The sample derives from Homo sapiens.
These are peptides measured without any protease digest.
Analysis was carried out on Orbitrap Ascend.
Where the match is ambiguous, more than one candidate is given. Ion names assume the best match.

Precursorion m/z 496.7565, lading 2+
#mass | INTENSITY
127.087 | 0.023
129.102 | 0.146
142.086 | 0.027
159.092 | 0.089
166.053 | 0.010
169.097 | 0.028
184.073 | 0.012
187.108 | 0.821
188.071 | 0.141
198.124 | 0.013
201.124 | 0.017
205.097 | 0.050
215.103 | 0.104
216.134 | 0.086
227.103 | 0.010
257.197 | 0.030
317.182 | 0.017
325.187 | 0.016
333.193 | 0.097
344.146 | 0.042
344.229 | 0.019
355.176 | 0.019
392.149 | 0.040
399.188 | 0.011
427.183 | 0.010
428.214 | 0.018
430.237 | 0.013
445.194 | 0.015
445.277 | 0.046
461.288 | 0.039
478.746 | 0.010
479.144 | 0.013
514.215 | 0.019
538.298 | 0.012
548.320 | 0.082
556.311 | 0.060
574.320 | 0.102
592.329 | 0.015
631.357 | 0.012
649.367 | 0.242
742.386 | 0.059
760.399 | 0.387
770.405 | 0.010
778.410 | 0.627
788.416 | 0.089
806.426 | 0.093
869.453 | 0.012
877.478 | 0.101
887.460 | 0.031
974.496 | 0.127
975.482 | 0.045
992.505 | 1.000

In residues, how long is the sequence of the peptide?
8 residues.

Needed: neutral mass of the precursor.
Neutral mass = 2 × (m/z − 1.00728) = 991.498 Da.

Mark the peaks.
y1 = 205.097, y2 = 333.193, y3 = 461.288, y4 = 548.320, y5 = 649.367, y5++ = 325.187, y6 = 778.410, y7 = 877.478, b2 = 215.103, b3 = 344.146, b4 = 445.194, b7 = 788.416, y5-H2O = 631.357, y6-H2O = 760.399, y7-H2O++ = 430.237, b4-H2O = 427.183, b5-H2O = 514.215, b7-H2O = 770.405, a2 = 187.108, parent = 992.505, SK-H2O internal = 198.124, SK internal = 216.134, KK internal = 257.197, TSK internal = 317.182, SKK internal = 344.229, TSKK internal = 445.277, imm. W = 159.092

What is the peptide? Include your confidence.
DVETSKKW (secure)

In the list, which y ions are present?
y1, y2, y3, y4, y5, y6 and y7.